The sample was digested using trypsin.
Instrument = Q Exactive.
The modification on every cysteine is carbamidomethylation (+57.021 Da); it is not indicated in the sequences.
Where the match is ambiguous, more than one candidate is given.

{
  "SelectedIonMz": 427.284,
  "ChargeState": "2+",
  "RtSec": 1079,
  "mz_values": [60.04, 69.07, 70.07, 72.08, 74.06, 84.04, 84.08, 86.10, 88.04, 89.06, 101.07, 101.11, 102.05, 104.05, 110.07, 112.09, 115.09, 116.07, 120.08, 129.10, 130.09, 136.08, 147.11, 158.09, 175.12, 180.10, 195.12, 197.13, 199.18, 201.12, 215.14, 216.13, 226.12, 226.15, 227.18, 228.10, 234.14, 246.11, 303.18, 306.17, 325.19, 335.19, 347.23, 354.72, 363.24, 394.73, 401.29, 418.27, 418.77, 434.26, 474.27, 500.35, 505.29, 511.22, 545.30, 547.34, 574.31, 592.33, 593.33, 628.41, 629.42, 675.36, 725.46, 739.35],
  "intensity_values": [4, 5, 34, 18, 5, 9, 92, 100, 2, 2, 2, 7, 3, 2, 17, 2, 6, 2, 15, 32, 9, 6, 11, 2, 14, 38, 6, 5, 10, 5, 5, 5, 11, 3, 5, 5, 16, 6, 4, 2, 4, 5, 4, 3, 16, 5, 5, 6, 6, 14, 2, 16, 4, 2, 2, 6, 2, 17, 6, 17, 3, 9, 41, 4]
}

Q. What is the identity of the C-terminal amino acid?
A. R = arginine.

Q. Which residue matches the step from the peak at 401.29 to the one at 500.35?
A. The residue matching the gap of 99.06 is valine (V), residue mass 99.07.

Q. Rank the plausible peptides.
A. KPQVILR (99%)

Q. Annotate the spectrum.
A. 70.07 imm(P) | 72.08 imm(V) | 84.04 imm(Q-NH3) | 84.08 imm(K-NH3) | 86.10 imm(L/I) | 101.07 imm(Q) | 101.11 a1 | 112.09 imm(R-NH3) | 158.09 y1-NH3 | 175.12 y1 | 226.15 b2 | 325.19 internal-PQV | 354.72 y6-NH3^2+ | 363.24 y6^2+ | 401.29 y3 | 418.77 precursor-NH3^2+ | 500.35 y4 | 628.41 y5 | 725.46 y6

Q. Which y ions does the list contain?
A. y1, y3, y4, y5 and y6.

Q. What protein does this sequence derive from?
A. Synaptogyrin-3 (MEDL_41272, A0A8S3T3X9), residues 28 to 34.

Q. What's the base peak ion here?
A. The peak at m/z 86.10 belongs to imm(L/I), i.e. the immonium ion of leucine or isoleucine.